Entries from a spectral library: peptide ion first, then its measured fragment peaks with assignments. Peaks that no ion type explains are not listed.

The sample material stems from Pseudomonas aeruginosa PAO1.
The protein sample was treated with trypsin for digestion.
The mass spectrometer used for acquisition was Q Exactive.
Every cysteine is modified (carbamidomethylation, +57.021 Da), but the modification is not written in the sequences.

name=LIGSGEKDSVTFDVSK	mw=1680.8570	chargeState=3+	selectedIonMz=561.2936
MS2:
120.081 / 357 imm. F;
129.102 / 567 y1-H2O;
130.086 / 75 y1-NH3;
147.113 / 193 y1;
199.180 / 999 a2;
216.134 / 44 y2-H2O;
227.176 / 255 b2;
234.145 / 293 y2;
333.213 / 208 y3;
364.148 / 42 internal TFD;
448.240 / 50 y4;
595.311 / 58 y5;
696.355 / 207 y6;
719.346 / 198 y14-H2O^2;
728.353 / 890 y14^2;
784.895 / 158 y15^2;
997.481 / 204 y9
//
Assignment confidence: 99%